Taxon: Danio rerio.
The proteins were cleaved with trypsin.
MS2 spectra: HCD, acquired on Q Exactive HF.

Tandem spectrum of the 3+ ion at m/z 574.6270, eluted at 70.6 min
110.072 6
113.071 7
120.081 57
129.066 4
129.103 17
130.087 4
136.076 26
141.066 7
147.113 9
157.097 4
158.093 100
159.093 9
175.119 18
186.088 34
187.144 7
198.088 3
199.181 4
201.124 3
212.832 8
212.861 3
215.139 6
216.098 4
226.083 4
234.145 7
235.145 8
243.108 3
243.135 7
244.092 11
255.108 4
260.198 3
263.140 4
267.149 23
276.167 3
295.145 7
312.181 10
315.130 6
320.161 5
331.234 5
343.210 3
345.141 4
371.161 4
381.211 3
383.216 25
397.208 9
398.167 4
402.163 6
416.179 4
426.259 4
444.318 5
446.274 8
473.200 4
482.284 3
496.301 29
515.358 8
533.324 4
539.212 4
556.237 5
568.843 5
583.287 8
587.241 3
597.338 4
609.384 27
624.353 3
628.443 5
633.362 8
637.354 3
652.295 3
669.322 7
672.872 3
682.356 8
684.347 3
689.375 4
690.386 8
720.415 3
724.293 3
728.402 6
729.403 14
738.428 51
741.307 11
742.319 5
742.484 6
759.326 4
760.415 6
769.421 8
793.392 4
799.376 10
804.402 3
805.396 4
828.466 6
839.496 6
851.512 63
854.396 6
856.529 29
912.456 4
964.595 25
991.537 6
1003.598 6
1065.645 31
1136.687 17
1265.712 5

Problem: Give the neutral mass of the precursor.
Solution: M = (m/z − 1.00728) × 3 = 1720.859 Da.

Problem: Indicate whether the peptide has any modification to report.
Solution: No, nothing to report.

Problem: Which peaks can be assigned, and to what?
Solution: y1 +K = 147.113, y2 +S = 234.145, y3 +Y = 397.208, y4 +W = 583.287, y5 +V = 682.356, b7 = 684.347, b8 +D = 799.376, b9 +L = 912.456, y1-18 = 129.103, y1-17 = 130.087, y6-17 = 793.392, Imm-H = 110.072, Imm-F = 120.081, Imm-Y = 136.076, Imm-W = 159.093

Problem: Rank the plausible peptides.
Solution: GSFAHLADLQVWYSK (98%)

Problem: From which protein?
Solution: Galactocerebrosidase (galc, Q5SNX7), residues 392 to 406.

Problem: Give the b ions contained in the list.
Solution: b7, b8 and b9.

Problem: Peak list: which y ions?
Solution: y1, y2, y3, y4 and y5.

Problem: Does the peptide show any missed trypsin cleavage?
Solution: It has none.